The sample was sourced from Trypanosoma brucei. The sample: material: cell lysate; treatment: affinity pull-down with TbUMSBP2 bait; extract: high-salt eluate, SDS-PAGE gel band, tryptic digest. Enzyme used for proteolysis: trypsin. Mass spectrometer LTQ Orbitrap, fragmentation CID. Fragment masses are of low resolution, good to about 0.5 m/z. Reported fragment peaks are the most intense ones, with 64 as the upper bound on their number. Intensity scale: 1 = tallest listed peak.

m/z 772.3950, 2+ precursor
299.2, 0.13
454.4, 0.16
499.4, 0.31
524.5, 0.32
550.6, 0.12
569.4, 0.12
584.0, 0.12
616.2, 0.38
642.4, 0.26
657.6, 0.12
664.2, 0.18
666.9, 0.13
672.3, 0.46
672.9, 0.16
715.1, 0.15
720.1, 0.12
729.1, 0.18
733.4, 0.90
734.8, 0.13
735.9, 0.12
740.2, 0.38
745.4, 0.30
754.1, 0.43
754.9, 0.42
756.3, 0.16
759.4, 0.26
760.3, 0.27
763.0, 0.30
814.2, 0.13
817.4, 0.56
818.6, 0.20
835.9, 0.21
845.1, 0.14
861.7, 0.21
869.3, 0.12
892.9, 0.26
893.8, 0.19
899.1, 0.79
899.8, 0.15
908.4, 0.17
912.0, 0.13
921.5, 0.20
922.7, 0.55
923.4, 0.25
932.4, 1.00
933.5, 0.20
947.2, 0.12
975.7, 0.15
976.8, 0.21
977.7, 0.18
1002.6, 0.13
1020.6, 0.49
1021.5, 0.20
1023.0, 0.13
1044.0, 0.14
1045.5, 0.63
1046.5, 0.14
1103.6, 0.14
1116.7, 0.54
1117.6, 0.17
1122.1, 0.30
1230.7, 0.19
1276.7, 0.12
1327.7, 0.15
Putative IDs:
1) AEINAIDGHVTFEK, probability 0.99
Modified residues: none
Precursor mass error: +4.9 ppm
Share of listed intensity explained: 41%
Bonds covered: 9 of 13
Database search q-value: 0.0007
Measured neutral mass: 1542.775 Da
Order taken from the database: A1-E2, T11-K14
Fragment assignments: 499.4 b5; 524.5 y4; 616.2 y11^2+; 672.3 y12^2+; 760.3 y6; 763.0 precursor-H2O^2+; 817.4 y7; 818.6 y7 isotope; 921.5 b9; 932.4 y8; 933.5 y8 isotope; 1002.6 b10-H2O; 1020.6 b10; 1021.5 b10 isotope; 1045.5 y9; 1046.5 y9 isotope; 1103.6 b11-H2O; 1116.7 y10; 1117.6 y10 isotope; 1230.7 y11